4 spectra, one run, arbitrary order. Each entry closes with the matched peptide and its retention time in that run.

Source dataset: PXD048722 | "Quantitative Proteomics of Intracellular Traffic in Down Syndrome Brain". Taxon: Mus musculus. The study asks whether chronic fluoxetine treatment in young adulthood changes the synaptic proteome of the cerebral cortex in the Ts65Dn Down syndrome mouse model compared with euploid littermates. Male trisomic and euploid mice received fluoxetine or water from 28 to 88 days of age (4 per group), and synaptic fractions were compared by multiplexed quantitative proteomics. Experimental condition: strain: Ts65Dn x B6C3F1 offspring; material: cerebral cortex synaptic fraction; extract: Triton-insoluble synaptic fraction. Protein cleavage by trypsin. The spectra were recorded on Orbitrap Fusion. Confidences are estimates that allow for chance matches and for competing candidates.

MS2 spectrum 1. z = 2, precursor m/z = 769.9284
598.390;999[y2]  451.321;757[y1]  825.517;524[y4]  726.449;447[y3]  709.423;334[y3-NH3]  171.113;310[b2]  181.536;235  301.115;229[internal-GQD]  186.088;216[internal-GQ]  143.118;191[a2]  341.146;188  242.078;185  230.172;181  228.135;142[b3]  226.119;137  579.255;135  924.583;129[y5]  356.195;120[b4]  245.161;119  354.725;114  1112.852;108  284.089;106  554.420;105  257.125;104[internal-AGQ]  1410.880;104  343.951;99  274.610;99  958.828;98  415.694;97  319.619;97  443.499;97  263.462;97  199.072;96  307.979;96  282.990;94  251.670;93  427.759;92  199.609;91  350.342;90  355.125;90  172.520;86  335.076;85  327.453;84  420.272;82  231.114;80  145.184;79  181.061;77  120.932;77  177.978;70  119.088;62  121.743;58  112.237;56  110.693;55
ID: VAGQDGSVVQFK(+304.21)
Estimated probability: 99%
Elution time: 92.7 minutes

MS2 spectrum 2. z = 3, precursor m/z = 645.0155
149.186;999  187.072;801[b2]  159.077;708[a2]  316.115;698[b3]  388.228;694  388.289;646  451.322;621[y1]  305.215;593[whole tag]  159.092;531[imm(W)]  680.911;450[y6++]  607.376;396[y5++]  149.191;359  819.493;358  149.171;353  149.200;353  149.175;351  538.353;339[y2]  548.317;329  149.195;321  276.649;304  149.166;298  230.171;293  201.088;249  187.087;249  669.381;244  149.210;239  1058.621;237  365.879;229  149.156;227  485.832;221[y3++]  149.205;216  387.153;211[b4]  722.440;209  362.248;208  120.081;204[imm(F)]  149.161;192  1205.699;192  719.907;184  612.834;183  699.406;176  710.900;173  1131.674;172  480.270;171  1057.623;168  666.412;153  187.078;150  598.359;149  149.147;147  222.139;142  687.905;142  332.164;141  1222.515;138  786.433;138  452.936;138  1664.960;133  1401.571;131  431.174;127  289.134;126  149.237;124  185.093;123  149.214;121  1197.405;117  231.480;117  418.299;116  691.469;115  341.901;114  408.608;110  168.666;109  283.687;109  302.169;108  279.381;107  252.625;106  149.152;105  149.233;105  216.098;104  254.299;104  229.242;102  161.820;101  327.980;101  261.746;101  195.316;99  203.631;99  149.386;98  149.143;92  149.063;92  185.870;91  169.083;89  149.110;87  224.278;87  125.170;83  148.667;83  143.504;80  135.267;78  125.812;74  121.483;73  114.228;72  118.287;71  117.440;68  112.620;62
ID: DAEAWFNEK(+304.21)SK(+304.21)
Estimated probability: 99%
Elution time: 111.3 minutes

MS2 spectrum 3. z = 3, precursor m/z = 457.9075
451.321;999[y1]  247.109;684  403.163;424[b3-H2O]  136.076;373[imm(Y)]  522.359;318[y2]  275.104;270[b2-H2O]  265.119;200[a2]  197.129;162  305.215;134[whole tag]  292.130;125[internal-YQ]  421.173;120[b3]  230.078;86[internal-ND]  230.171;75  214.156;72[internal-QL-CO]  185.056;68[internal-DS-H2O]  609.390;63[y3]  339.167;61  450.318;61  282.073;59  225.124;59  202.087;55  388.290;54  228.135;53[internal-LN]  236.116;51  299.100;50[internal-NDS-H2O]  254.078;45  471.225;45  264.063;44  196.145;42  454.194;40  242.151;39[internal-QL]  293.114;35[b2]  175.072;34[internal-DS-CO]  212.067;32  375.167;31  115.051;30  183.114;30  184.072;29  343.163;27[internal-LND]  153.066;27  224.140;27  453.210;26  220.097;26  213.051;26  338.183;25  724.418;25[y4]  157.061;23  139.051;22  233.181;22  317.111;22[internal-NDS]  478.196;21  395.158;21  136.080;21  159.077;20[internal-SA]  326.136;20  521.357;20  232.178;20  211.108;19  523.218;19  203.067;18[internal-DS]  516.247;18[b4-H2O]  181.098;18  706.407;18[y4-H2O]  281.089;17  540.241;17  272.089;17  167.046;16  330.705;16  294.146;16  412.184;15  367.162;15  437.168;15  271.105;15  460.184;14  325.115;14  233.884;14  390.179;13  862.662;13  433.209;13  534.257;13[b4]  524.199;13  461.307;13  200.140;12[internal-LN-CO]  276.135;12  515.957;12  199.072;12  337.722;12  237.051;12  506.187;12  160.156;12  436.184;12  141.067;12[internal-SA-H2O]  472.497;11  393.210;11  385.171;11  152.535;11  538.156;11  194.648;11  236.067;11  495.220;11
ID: EYQLNDSAK(+304.21)
Estimated probability: 99%
Elution time: 55.3 minutes

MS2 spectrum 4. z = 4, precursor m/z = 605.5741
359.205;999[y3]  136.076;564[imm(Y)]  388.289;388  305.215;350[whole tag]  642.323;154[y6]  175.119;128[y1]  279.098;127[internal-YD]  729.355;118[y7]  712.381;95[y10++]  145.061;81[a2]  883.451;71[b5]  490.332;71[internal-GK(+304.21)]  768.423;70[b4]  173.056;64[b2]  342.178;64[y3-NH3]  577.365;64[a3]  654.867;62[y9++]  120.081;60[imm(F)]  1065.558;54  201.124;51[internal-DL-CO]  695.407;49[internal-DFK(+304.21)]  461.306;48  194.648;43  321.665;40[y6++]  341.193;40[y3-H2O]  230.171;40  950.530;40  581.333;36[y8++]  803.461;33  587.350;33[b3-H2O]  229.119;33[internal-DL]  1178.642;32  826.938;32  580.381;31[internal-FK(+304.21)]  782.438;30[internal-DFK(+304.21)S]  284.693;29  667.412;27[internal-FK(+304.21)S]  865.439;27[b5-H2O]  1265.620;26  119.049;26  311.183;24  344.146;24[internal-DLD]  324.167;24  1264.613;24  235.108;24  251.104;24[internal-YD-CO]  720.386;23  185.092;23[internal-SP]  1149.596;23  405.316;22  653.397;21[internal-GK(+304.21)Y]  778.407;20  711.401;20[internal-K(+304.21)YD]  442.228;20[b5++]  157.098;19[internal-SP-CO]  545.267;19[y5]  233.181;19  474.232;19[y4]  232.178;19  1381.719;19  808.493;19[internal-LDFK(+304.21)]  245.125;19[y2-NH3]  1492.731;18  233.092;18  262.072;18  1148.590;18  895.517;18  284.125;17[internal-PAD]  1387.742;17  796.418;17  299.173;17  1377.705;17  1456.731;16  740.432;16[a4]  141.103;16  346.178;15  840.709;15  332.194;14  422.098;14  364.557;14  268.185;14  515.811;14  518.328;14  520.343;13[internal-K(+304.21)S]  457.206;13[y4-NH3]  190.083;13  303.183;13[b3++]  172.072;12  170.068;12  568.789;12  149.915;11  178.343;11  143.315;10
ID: DGK(+304.21)YDLDFK(+304.21)SPADPSR
Estimated probability: 99%
Elution time: 108.2 minutes